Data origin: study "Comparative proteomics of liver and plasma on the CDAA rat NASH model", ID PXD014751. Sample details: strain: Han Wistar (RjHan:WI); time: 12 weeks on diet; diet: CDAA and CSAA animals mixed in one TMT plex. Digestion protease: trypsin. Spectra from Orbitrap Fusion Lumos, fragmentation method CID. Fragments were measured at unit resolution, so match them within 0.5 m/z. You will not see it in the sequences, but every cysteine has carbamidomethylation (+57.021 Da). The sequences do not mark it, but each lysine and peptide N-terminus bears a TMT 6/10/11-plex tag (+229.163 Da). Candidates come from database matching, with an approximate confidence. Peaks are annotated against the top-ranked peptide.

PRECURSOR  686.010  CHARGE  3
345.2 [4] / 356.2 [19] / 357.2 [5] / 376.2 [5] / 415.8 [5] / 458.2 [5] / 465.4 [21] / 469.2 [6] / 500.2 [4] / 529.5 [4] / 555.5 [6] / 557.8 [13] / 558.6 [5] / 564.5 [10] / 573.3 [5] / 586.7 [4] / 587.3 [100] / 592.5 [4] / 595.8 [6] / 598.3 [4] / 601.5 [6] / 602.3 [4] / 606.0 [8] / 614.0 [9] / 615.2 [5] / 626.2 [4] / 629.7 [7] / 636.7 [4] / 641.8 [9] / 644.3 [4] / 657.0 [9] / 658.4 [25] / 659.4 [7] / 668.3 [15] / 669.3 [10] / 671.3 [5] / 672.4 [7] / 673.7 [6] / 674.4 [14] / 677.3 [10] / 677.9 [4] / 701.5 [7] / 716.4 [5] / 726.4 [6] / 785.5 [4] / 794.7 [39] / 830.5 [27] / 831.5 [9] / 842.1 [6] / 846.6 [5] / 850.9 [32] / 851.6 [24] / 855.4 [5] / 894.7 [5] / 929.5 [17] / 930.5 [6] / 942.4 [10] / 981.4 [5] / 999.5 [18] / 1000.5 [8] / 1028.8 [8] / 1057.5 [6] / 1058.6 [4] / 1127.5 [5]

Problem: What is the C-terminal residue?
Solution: Histidine, H.

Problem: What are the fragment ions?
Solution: 356.2 -> y3 +SLH, 598.3 -> y5 +EL, 726.4 -> y6 +Q, 855.4 -> y7 +E, 942.4 -> y8 +S, 999.5 -> y9 +G, 500.2 -> y9^2, 1127.5 -> y10 +Q, 564.5 -> y10^2, 614.0 -> y11^2 +V, 701.5 -> b4, 830.5 -> b5 +E, 929.5 -> b6 +V, 465.4 -> b6^2, 1057.5 -> b7 +Q, 557.8 -> b8^2 +G, 794.7 -> b12^2, 850.9 -> b13^2 +L, 657.0 -> b10-H2O^2, 357.2 -> y3 13C, 831.5 -> b5 13C, 930.5 -> b6 13C, 1000.5 -> y9 13C, 1058.6 -> b7 13C

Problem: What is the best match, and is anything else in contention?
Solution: AWDVEVQGSEQELSLH
Chance of being right: 0.99
Alternative assignments: none

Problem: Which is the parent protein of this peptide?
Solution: Aldehyde dehydrogenase family 16 member A1 (Aldh16a1, Q3T1L0), residues 774 to 789.